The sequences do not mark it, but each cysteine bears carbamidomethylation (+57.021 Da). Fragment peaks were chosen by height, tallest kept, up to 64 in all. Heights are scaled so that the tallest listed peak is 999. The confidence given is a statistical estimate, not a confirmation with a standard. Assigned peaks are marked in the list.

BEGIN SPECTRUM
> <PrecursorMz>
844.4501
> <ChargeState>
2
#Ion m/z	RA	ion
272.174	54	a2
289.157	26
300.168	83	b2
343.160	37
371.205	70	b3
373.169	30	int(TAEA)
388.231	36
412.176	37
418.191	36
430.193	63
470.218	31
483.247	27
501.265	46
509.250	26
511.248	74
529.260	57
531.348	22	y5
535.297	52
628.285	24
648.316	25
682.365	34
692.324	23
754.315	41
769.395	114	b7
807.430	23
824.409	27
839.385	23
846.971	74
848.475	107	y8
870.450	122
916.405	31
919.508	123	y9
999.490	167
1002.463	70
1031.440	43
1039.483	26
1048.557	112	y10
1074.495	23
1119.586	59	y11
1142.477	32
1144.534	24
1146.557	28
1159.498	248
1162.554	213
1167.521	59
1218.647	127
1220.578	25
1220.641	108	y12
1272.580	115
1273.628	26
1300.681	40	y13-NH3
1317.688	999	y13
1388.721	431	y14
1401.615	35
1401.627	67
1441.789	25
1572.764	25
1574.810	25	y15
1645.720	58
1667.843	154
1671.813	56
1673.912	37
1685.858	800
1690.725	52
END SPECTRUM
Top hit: IWAPTAEASTELTGLK (99%)
Modifications: none
Elemental formula: C76H122N18O25
Monoisotopic mass: 1686.8829 Da
Precursor error: +1.7 ppm
Share of listed intensity explained: 40%
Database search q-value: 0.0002
Species: Mus musculus
Precursor neutral mass: 1686.886 Da
Residues whose order the peaks leave open: S9-E11, L12-K16

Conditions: Sample species: Mus musculus. Conditions of this sample: material: sperm from caudal epididymis; time: 8 weeks old; multiplexed genotypes: Tmem232 knockout and wild type. enzyme=trypsin. MS/MS acquired on timsTOF Pro. Multiply charged fragments may be listed at their singly charged m/z, since the data were charge-deconvoluted.